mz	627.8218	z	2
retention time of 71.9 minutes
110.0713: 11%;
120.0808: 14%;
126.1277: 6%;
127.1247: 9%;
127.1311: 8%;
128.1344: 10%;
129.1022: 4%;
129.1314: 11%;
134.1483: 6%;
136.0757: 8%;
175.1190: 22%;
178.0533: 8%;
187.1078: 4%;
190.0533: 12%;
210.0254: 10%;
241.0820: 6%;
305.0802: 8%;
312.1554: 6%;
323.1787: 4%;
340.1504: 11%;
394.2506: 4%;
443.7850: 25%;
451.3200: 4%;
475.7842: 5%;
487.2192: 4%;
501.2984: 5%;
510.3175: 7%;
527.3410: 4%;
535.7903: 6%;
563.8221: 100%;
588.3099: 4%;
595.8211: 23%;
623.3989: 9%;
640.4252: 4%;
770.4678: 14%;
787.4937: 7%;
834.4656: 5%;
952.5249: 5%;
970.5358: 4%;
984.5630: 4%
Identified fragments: Imm-F 120.0808 | y1 175.1190 | b1 190.0533 | b2-64 241.0820 | b2 305.0802 | b3-64 340.1504 | y7-64(2+) 443.7850 | y7(2+) 475.7842 | b4-64 487.2192 | y4-64 527.3410 | prec-64(2+) 595.8211 | y5-64 640.4252 | y6-64 787.4937 | y6-17 834.4656
Rank 1: (ac)-M(ox)DVFLM(ox)IRR
Match confidence: fairly confident, 90%
Modified residues: acetylation on the N-terminus, oxidation on M1 and oxidation on M6
Chemical formula: C54H91N15O15S2
Calculated mass: 1253.6261 Da
Precursor mass error: +2.4 ppm
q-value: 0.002
From protein: Elongin-B (Elob, P62869)
Location: 1-9
Precursor neutral mass: 1253.629 Da

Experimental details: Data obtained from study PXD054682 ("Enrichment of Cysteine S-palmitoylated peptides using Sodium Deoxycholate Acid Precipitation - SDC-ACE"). Species listed for the study: Acyrthosiphon pisum and Mus musculus. Conditions of this sample: material: tissue membrane protein fraction (pooled TMT mix of six tissues); tmt channels: kidney, heart, brain, liver, brown adipose tissue, white adipose tissue (2 replicates each), tissue mixture; extract: SDC-ACE enriched de-palmitoylated peptides; method: TMTpro labelling, high pH RP fractionation, Orbitrap Exploris 480, HCD; fraction: high pH fraction 02. Enzyme used for proteolysis: trypsin. Ion dissociation was performed by HCD.